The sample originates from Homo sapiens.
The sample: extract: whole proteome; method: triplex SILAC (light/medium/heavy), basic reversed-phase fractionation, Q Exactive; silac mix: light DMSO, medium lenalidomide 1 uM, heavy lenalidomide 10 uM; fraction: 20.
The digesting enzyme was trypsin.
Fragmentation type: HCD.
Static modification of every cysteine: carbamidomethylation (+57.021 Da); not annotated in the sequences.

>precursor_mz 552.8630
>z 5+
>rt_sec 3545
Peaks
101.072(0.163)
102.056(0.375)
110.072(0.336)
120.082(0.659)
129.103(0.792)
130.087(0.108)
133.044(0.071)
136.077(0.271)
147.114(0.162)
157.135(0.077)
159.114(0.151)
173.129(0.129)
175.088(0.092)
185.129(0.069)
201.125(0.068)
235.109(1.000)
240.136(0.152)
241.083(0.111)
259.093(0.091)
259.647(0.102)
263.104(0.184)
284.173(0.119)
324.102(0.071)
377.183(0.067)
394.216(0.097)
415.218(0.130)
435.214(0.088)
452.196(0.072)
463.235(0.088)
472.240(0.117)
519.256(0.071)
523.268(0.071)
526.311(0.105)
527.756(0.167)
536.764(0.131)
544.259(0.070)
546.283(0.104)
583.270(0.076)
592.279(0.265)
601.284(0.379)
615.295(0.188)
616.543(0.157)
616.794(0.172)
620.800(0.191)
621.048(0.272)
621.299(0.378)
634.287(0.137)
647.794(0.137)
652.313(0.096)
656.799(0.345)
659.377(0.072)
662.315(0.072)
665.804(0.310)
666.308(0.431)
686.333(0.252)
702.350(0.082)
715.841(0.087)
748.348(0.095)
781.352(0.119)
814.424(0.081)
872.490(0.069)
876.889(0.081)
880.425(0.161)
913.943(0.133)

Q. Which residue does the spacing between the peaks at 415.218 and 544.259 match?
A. Gap: 129.041 | Match: glutamate (E) | Residue mass: 129.043

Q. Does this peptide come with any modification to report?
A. No, there is none to report.

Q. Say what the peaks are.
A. immonium Q at 101.072; immonium E at 102.056; immonium H at 110.072; immonium F at 120.082; y1-H2O+ at 129.103; y1-NH3+ at 130.087; immonium C(cam) at 133.044; immonium Y at 136.077; y1+ at 147.114; a2+ at 235.109; internal-EE-H2O at 241.083; internal-EE at 259.093; b2+ at 263.104; y2+ at 284.173; internal-YC at 324.102; y3+ at 415.218; internal-KYC at 452.196; y8-H2O++ at 463.235; y8++ at 472.240; b4+ at 519.256; y9-H2O++ at 527.756; y9++ at 536.764; y4+ at 544.259; y10-H2O++ at 592.279; y10++ at 601.284; y5+ at 615.295; b5+ at 634.287; y11-H2O++ at 656.799; y11++ at 665.804; b10++ at 666.308; y6+ at 686.333; b11++ at 715.841; b6+ at 781.352; y7+ at 814.424; y14++ at 876.889; b7+ at 880.425

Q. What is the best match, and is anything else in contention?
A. DFQKDFVKYCVEEEEKAAEMHK
Reliability: high, 99%